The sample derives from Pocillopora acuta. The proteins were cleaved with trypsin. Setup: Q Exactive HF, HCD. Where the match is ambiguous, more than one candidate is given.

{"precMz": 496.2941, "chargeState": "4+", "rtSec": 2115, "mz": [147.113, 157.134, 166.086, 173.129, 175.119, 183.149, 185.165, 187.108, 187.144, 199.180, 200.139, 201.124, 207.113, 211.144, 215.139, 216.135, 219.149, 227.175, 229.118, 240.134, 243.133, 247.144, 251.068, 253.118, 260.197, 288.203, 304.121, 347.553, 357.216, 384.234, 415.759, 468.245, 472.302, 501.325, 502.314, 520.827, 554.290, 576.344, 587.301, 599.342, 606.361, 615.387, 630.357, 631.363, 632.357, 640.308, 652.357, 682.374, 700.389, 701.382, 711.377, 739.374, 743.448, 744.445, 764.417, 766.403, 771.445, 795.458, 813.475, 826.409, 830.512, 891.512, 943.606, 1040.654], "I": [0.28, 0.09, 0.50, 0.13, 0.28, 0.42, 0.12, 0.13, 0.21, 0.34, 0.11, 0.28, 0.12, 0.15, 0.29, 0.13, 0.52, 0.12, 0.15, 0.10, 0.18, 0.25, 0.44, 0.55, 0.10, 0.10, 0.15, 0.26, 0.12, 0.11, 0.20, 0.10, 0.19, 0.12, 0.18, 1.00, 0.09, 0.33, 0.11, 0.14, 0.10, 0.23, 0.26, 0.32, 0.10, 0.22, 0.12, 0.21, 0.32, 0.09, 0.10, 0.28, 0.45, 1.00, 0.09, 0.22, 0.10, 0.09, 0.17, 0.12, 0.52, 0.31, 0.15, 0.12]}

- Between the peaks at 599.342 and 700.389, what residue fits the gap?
  Delta = 101.047; match: threonine (T) (residue mass 101.048).

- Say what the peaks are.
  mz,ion
147.113,y1 +K
260.197,y2 +L
615.387,y5 +LQN
830.512,y7 +SK
415.759,y7++
943.606,y8 +L
472.302,y8++
1040.654,y9 +P
520.827,y9++
347.553,y9+++
357.216,b3 +IKD
599.342,b5 +LE
700.389,b6 +T
813.475,b7 +L
576.344,y10-H2O++
682.374,b6-H2O
795.458,b7-H2O

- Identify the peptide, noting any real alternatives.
  IKDLETLEPLSKLQNLK
ID confidence: 99%

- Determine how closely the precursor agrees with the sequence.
  The deviation from the calculated m/z of 496.2938 is +0.7 ppm.

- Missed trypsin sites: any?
  missed=2; after K2 and K12.

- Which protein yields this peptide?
  U2A'/phosphoprotein 32 family A C-terminal domain-containing protein (pdam_00017899, A0A3M6TDI1, Pocillopora damicornis), residues 108 to 124; number of other genes with the same peptide: 1.